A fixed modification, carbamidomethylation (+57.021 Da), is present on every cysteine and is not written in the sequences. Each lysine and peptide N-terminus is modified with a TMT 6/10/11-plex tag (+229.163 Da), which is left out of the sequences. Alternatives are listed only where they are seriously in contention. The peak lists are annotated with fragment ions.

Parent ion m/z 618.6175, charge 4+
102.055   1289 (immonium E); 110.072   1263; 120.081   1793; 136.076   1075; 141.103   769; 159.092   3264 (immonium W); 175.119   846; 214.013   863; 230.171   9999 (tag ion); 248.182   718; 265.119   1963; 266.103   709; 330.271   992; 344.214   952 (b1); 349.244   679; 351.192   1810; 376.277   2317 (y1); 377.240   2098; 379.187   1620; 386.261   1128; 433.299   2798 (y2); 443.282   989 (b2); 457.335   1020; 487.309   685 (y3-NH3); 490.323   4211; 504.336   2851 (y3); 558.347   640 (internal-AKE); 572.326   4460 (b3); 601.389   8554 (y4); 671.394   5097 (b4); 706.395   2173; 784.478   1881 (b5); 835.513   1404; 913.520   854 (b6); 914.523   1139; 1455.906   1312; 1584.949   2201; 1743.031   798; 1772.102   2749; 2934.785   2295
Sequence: NVEVIELAKEWTPAGK
How sure: 99%
Mods: only the fixed ones
Molecular formula: C105[13C]12H190N23[15N]3O31
Theoretical neutral mass: 2470.4404 Da
Error: +0.2 ppm
Matched intensity: 55%
Bonds covered: 10 of 15
Protein match: AP-3 complex subunit beta-1 (AP3B1, O00203)
Location: 650-665
Protein's organism: Homo sapiens
Neutral mass: 2470.441 Da
Order taken from the database: L7-T12

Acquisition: The analysed material came from Homo sapiens. Conditions of this sample: strain: iPSC line with NKX2-1 GFP and SFTPC tdTomato reporters; material: iPSC-derived alveolar epithelial type 2 cells; genotype: doxycycline-inducible KRAS G12D in AAVS1; extract: whole proteome; tmt mix: doxycycline vs vehicle. Peptides were generated by digestion with trypsin. The data come from Q Exactive HF-X. Processing: isotope clusters collapsed and converted to charge 1; other peaks left as measured.